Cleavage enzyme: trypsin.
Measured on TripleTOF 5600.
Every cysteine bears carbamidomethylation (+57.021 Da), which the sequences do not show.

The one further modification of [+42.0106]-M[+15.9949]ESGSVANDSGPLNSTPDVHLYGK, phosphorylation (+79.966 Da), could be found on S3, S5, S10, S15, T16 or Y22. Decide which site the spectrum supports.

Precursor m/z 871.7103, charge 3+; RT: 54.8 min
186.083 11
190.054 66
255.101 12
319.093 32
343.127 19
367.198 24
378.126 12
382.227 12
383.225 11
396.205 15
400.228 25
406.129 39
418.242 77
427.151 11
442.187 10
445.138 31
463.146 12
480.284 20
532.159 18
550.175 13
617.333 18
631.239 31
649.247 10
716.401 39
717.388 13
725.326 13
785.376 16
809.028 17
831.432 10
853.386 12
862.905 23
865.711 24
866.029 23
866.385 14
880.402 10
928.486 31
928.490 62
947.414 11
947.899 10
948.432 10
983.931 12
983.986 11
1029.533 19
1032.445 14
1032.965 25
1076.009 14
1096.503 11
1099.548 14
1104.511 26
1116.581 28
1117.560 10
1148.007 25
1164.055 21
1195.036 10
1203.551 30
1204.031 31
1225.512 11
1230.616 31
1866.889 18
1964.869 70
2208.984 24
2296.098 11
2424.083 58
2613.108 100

Result: site S10, [+42.0106]-M[+15.9949]ESGSVANDS[+79.9663]GPLNSTPDVHLYGK. The ions b5 at 550.175, y17^2+ at 947.414 and y18 at 1964.869 fit S10 and not S5. A modification at S10 accounts for y10 at 1116.581 and y11 at 1230.616, whereas one at S15 does not. What is seen for y9 at 1029.533, y10 at 1116.581 and y11 at 1230.616 fits S10 and does not fit T16.

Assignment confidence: 0.95
Labelled peaks:
367.198: y3
480.284: y4
617.333: y5
716.401: y6
831.432: y7
928.490: y8
1029.533: y9
1116.581: y10
1230.616: y11
947.414: y17^2+
1964.869: y18
1076.009: y20^2+
1104.511: y21^2+
1148.007: y22^2+
2424.083: y23
190.054: b1
319.093: b2
406.129: b3
463.146: b4
550.175: b5
649.247: b6
1099.548: y10-NH3
1866.889: y18-H3PO4
1203.551: y23-H2O^2+
1204.031: y23-NH3^2+
445.138: b4-H2O
631.239: b6-H2O
1225.512: b23-NH3^2+
378.126: a3
865.711: precursor-H2O^3+
866.029: precursor-NH3^3+
2613.108: precursor